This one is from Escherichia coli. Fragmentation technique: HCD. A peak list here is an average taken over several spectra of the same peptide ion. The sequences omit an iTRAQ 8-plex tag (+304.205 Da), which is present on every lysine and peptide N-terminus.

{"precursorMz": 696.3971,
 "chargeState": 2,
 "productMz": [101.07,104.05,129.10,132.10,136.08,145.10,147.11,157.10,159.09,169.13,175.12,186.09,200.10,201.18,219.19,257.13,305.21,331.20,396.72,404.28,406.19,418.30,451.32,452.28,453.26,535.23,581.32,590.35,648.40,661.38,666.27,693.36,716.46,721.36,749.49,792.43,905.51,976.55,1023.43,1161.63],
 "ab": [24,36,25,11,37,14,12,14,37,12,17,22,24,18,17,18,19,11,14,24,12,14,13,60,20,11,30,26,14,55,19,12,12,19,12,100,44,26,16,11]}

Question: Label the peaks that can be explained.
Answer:
mz,ion
132.10,y1
404.28,b1
590.35,b3
661.38,b4
792.43,b5
905.51,b6
976.55,b7
1161.63,b9
257.13,int(AQG)
101.07,imm(Q)
104.05,imm(M)
305.21,tag ion

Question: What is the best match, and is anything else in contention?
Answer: VADAMLAQGVI, 0.99

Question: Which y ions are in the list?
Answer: y1.

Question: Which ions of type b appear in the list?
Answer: b1, b3, b4, b5, b6, b7 and b9.